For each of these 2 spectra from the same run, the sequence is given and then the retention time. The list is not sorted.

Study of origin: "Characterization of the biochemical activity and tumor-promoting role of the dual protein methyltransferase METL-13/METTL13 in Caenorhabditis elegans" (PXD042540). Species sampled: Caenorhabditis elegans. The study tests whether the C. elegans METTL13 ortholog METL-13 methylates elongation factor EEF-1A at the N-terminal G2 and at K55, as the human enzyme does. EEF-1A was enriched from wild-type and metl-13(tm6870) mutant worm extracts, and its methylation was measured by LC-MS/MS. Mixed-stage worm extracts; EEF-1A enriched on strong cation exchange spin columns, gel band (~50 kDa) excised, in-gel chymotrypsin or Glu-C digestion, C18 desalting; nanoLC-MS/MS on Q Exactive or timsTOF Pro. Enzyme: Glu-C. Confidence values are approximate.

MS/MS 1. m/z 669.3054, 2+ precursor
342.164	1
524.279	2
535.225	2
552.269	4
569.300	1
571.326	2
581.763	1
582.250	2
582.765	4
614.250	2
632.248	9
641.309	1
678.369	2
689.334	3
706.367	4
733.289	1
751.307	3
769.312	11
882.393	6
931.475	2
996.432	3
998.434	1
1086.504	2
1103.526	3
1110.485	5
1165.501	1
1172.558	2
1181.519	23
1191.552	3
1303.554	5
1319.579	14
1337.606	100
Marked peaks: b11++ = 552.269 | b6 = 569.300 | y11-H2O++ = 582.250 | y6-H2O = 614.250 | y6 = 632.248 | a7 = 678.369 | b7-NH3 = 689.334 | b7 = 706.367 | y7-H2O = 751.307 | y7 = 769.312 | y8 = 882.393 | b9 = 931.475 | y9 = 996.432 | b11-NH3 = 1086.504 | b11 = 1103.526 | y10 = 1110.485 | b12-H2O = 1172.558 | y11 = 1181.519 | precursor = 1337.606
Peptide: GVANNIHPQN[+0.9840]GSE (fairly high)
Elution time: 11.3 minutes

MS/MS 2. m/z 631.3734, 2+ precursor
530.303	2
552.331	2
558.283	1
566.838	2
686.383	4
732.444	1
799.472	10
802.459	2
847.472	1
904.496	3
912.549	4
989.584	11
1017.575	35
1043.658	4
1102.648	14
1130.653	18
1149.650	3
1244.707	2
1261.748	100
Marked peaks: b7 = 732.444 | y8 = 802.459 | b8 = 847.472 | b9 = 904.496 | y9-H2O = 912.549 | a10 = 989.584 | b10 = 1017.575 | y10 = 1043.658 | b11 = 1130.653
Peptide: AFLKKGSDGIII (high)
Elution time: 16.2 minutes